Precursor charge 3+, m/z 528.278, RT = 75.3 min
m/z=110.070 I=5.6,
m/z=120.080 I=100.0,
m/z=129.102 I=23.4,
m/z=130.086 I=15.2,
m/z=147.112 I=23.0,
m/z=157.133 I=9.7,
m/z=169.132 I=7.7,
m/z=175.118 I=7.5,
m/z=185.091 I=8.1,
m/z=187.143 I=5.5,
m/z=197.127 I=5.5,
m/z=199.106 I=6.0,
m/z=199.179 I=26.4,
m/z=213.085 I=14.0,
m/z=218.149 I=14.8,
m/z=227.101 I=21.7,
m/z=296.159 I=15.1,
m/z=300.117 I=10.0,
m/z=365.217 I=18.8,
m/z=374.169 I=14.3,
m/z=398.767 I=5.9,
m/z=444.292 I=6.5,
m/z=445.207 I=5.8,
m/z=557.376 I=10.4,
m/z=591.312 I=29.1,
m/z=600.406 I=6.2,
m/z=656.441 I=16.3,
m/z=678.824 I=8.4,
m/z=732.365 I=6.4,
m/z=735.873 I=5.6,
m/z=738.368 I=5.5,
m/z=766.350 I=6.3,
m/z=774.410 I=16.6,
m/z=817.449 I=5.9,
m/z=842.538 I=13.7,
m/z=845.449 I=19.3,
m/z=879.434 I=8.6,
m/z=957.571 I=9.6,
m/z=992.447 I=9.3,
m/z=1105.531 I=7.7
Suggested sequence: LLDRFEAFPEFAK (99%)
Theoretical neutral mass: 1581.8191 Da | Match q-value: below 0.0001 | Source protein: Glutamate--tRNA ligase (gltX, A0A0K2GIC9) | Taxon: Nitrospira moscoviensis
Fragment ions: 120.080 = Imm-F | 129.102 = y1-H2O | 130.086 = y1-NH3 | 147.112 = y1 | 199.106 = int PE-CO | 199.179 = a2 | 218.149 = y2 | 227.101 = int PE | 296.159 = y5++ | 365.217 = y3 | 374.169 = int FPE | 445.207 = int EAFP | 591.312 = y5 | 678.824 = y11++ | 774.410 = b6 | 817.449 = a7 | 845.449 = b7

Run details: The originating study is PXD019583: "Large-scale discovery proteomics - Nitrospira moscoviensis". The sample is from Nitrospira moscoviensis. Recorded for this sample: run type: fraction series; strain: M-1; genome: NZ_CP011801.1; material: cells; medium: NOB mineral salts medium with nitrite; setting: membrane bioreactor, steady state; extract: soluble protein fraction, high pH reversed-phase fractionated; fraction: high pH fraction 6. Peptides were produced with trypsin as the protease. These spectra were measured on Q Exactive.